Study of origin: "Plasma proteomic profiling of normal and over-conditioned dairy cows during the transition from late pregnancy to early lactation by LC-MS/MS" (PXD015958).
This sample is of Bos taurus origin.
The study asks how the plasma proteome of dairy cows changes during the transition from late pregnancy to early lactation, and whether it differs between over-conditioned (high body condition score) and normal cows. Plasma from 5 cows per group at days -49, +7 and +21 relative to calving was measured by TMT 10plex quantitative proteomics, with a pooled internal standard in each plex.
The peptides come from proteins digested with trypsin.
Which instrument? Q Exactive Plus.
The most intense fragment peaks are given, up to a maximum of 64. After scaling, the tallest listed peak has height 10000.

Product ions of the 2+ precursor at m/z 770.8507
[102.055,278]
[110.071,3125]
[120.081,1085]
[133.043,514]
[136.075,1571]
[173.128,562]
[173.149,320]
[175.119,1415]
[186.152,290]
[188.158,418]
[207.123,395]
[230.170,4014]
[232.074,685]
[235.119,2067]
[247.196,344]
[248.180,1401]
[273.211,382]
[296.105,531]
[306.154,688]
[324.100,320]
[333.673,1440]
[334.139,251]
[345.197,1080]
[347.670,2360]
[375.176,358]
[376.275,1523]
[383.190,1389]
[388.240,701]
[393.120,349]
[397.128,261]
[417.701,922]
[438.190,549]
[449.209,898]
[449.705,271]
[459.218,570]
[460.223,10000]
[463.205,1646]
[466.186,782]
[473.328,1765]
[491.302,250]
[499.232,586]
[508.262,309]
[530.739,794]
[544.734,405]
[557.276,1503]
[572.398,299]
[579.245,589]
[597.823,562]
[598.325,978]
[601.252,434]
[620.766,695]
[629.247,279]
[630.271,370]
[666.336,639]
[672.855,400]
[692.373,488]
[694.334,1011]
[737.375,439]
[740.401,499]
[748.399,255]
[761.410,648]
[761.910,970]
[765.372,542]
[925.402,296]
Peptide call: (+229.16)-DDPHAC(+57.02)YSTVF (99%)
Molecular formula: C65[13C]4H98N15[15N]O22S
Theoretical neutral mass: 1539.6867 Da
Share of listed intensity explained: 51%
Bond coverage: 7 of 10
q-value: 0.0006
Protein: Albumin (ALB, P02769)
Protein positions: 387-397
Termini: one end was not made by the enzyme
Fragment assignments:
[102.055,278] <n/a>
[110.071,3125] <H immonium>
[120.081,1085] <F immonium>
[133.043,514] <C(cam) immonium>
[136.075,1571] <Y immonium>
[173.128,562] <n/a>
[173.149,320] <n/a>
[175.119,1415] <n/a>
[186.152,290] <n/a>
[188.158,418] <n/a>
[207.123,395] <n/a>
[230.170,4014] <intact tag>
[232.074,685] <n/a>
[235.119,2067] <n/a>
[247.196,344] <n/a>
[248.180,1401] <n/a>
[273.211,382] <n/a>
[296.105,531] <n/a>
[306.154,688] <internal PHA>
[324.100,320] <n/a>
[333.673,1440] <n/a>
[334.139,251] <n/a>
[345.197,1080] <b1>
[347.670,2360] <n/a>
[375.176,358] <n/a>
[376.275,1523] <n/a>
[383.190,1389] <b5++>
[388.240,701] <n/a>
[393.120,349] <n/a>
[397.128,261] <n/a>
[417.701,922] <n/a>
[438.190,549] <n/a>
[449.209,898] <n/a>
[449.705,271] <n/a>
[459.218,570] <n/a>
[460.223,10000] <b2>
[463.205,1646] <b6++>
[466.186,782] <internal PHAC(+57.02)>
[473.328,1765] <n/a>
[491.302,250] <n/a>
[499.232,586] <n/a>
[508.262,309] <n/a>
[530.739,794] <n/a>
[544.734,405] <b7++>
[557.276,1503] <b3>
[572.398,299] <n/a>
[579.245,589] <b8-H2O++>
[597.823,562] <n/a>
[598.325,978] <n/a>
[601.252,434] <n/a>
[620.766,695] <n/a>
[629.247,279] <internal PHAC(+57.02)Y>
[630.271,370] <n/a>
[666.336,639] <a4>
[672.855,400] <n/a>
[692.373,488] <n/a>
[694.334,1011] <b4>
[737.375,439] <a5>
[740.401,499] <n/a>
[748.399,255] <n/a>
[761.410,648] <n/a>
[761.910,970] <n/a>
[765.372,542] <b5>
[925.402,296] <b6>